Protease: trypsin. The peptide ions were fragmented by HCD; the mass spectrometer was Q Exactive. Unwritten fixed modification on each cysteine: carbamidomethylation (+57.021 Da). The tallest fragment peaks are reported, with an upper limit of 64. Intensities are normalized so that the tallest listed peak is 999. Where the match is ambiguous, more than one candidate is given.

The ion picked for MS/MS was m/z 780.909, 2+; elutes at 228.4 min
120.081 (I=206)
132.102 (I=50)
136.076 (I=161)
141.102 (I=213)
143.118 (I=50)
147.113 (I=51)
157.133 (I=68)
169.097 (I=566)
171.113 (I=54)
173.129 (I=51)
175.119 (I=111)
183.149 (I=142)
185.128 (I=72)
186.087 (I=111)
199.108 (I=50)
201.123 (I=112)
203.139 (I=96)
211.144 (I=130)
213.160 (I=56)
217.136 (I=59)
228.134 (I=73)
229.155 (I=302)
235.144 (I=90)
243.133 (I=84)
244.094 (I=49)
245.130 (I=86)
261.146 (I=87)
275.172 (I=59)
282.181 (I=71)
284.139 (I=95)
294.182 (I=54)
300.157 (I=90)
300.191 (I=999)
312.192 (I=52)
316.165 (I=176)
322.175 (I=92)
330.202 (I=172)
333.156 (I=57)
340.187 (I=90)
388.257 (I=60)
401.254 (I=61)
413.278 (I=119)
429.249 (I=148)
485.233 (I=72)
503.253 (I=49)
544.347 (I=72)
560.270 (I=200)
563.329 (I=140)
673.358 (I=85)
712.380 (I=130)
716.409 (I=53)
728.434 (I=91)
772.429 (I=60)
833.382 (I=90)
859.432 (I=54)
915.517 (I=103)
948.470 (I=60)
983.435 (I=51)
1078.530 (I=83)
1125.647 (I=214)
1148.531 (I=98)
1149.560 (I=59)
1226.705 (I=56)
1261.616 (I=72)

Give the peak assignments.
132.102 → y1+
203.139 → y2+
300.191 → y3+
413.278 → y4+
728.434 → y7+
185.128 → b2+
300.157 → b3+
833.382 → b7+
1148.531 → b10+
1261.616 → b11+
282.181 → y3-H2O+
157.133 → a2+
316.165 → PFA internal
429.249 → PFAL internal
712.380 → PWPFAL internal
120.081 → imm. F
136.076 → imm. Y

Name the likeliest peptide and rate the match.
LADYSPWPFALPAI
Reliability: 99%
Also possible: n/a

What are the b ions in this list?
b2, b3, b7, b10 and b11.

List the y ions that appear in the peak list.
y1, y2, y3, y4 and y7.